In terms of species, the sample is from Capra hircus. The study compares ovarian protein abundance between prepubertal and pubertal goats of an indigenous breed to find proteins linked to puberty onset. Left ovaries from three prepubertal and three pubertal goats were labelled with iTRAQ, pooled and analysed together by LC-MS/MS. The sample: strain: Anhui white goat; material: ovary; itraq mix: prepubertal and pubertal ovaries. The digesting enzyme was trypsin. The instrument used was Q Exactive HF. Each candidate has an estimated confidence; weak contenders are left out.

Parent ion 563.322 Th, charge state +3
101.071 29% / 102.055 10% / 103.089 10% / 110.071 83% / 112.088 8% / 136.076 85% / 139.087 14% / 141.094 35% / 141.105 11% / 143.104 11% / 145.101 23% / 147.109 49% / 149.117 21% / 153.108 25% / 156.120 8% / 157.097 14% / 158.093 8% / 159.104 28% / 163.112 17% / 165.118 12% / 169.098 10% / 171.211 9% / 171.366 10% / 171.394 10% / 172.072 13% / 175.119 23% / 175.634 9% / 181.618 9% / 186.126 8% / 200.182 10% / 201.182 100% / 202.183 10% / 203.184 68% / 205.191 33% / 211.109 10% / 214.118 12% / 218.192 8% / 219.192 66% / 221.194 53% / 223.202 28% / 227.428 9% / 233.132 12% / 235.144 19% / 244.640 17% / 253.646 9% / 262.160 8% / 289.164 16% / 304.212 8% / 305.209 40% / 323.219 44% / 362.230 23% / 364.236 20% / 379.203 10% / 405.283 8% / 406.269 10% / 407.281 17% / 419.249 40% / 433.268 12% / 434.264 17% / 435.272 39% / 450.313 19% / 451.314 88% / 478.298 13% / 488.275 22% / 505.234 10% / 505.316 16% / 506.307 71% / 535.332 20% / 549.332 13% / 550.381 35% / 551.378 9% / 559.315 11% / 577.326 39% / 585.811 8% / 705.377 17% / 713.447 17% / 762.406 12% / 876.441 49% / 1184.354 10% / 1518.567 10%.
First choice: (itraq8)-NSAQGNVYVK(itraq8) (confidence 0.99)
Molecular formula: C60[13C]14H122N20[15N]2O22
Intensity explained: 27%
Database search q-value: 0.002
Precursor neutral mass: 1686.944 Da
Identified fragments: 101.07 -> Imm-Q | 136.08 -> Imm-Y | 305.21 -> intact tag | 419.25 -> b1 | 451.31 -> y1 | 478.30 -> a2 | 488.28 -> b2-H2O | 549.33 -> a3 | 550.38 -> y2 | 559.32 -> b3-H2O | 577.33 -> b3 | 705.38 -> b4 | 713.45 -> y3 | 762.41 -> b5 | 876.44 -> b6